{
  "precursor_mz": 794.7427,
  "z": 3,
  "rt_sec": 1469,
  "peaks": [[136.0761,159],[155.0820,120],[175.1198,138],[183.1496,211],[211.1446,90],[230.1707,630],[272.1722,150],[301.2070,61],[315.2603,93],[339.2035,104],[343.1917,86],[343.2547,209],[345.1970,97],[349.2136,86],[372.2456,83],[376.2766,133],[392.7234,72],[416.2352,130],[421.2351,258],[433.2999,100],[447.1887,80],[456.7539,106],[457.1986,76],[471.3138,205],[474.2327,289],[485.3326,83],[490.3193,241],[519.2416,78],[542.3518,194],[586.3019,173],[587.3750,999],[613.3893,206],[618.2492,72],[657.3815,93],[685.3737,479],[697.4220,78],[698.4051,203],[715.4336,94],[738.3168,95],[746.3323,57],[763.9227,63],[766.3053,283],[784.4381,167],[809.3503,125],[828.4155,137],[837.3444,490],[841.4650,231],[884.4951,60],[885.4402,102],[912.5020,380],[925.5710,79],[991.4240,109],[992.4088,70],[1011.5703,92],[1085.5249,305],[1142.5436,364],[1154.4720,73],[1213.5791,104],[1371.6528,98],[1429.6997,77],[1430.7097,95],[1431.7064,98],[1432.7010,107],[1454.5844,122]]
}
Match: [+229.1629]-GEP[+15.9949]GVVGAVGTAGP[+15.9949]SGPSGLP[+15.9949]GER (confidence 75%); or none of these (confidence 25%)
Neutral mass: 2381.206 Da
Peak assignments: 175.1198: y1, 230.1707: tag ion, 416.2352: b2, 457.1986: y4-NH3, 474.2327: y4, 586.3019: b4, 657.3815: a5, 685.3737: b5, 784.4381: b6, 828.4155: y8, 841.4650: b7, 885.4402: y9, 912.5020: b8, 1011.5703: b9, 1085.5249: y11, 1142.5436: y12, 1213.5791: y13, 1371.6528: y15

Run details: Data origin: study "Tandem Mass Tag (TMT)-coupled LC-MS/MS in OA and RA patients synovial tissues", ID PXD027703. Sample from Homo sapiens. Sample conditions: run type: fraction series; material: synovial tissue; mixed groups: rheumatoid arthritis pools and osteoarthritis pools; extract: high pH reversed-phase peptide fraction. Protease used: trypsin. Instrument used: Q Exactive. Fragmentation used: HCD.